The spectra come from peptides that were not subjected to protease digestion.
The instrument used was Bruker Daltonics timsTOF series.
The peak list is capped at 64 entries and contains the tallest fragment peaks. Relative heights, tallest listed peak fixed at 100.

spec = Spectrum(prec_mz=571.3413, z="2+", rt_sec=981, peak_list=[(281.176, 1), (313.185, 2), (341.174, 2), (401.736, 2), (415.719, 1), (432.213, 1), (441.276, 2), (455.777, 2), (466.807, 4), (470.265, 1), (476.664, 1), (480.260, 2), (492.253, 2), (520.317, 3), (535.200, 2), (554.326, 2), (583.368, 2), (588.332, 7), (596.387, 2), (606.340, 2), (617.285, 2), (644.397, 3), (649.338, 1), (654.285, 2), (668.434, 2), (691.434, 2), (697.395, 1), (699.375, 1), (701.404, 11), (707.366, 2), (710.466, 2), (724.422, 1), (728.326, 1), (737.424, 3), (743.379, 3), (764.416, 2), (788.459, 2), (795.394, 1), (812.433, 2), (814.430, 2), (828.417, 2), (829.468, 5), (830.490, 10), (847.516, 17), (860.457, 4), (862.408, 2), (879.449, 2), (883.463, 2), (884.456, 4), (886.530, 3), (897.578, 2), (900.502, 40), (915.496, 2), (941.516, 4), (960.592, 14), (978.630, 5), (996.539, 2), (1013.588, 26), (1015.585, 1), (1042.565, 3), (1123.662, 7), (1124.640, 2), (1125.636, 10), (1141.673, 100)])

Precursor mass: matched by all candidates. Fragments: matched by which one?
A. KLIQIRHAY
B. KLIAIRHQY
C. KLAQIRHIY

C.

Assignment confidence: 99%
Fragment ions:
ion	m/z
y3	432.21
y4	588.33
y5	701.40
y6	829.47
y7	900.50
y8	1013.59
b4	441.28
b6	710.47
b7	847.52
b8	960.59
y6-NH3	812.43
y7-NH3	883.46
y8-NH3	996.54
b7-NH3	830.49
prec	1141.67
LAQ internal	313.19